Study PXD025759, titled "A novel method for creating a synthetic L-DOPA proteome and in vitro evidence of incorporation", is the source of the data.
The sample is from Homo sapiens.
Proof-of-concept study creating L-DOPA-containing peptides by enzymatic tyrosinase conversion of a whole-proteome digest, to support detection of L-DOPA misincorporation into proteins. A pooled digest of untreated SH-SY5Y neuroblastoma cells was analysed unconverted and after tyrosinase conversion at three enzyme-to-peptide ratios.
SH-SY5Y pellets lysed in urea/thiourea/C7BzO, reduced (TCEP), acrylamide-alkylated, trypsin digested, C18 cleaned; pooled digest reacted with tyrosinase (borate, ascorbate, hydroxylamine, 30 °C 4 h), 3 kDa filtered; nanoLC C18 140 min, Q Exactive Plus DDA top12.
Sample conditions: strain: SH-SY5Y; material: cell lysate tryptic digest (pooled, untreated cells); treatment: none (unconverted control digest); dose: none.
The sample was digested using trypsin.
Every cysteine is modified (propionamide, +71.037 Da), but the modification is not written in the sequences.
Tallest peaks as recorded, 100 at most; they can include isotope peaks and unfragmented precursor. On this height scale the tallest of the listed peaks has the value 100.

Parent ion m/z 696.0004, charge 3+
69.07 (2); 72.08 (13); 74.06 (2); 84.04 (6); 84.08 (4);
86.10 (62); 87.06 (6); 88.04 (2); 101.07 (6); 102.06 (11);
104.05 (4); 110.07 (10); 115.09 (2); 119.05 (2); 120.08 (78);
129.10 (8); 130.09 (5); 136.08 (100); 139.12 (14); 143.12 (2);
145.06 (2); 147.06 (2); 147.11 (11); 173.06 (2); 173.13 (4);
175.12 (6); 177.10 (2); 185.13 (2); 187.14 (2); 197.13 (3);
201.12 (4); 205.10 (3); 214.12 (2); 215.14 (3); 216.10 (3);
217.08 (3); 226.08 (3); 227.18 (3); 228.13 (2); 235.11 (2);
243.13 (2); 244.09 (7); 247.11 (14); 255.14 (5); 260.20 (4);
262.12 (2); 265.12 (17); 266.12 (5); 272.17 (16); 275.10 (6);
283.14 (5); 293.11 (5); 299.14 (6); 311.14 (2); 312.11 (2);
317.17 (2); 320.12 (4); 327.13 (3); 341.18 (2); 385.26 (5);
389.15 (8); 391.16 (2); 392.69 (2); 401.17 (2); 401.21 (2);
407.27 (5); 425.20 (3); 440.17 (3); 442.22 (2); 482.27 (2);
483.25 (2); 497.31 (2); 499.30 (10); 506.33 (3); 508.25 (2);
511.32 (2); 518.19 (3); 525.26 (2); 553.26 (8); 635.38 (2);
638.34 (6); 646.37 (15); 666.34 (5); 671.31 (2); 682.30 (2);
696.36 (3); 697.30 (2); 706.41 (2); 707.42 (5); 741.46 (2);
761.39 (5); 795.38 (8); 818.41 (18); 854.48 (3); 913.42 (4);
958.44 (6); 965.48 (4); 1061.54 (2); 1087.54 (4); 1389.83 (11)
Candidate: ICHQIEYYFGDFNLPR
Confidence in the match: 99%
Monoisotopic mass: 2084.9778 Da
Error: +0.7 ppm
Intensity explained: 66%
Bonds covered: 13 of 15
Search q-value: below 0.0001
Source protein: Lupus La protein (SSB, P05455)
Protein positions: 17-32
Neutral mass: 2084.979 Da
Peak annotations:
136.08 → immonium Y
120.08 → immonium F
86.10 → immonium L/I
818.41 → y7
272.17 → y2
646.37 → y5
102.06 → immonium E
499.30 → y4
110.07 → immonium H
553.26 → b4
795.38 → b6
175.12 → y1
299.14 → internal-YY-CO
87.06 → immonium N
958.44 → b7
638.34 → a5
101.07 → immonium Q
84.04 → immonium E-H2O
283.14 → internal-YF-CO
666.34 → b5
266.12 → internal-HQ
761.39 → y6
255.14 → y2-NH3
385.26 → y3
320.12 → internal-FGD
965.48 → y8
205.10 → internal-FG
425.20 → b3
327.13 → internal-YY
440.17 → internal-CHQ
215.14 → internal-IE-CO
228.13 → internal-NL
312.11 → internal-CH
243.13 → internal-IE
525.26 → a4
88.04 → immonium D
173.06 → internal-GD
508.25 → internal-HQIE
177.10 → internal-FG-CO
483.25 → y8++
482.27 → y4-NH3
262.12 → internal-FN
145.06 → internal-GD-CO
311.14 → internal-YF
Probably co-isolated: EYNEFAEVFLK (2+), giving y1 147.11, y2 260.20, b2 293.11, y3 407.27, y4 506.33, y5 635.38, y6 706.41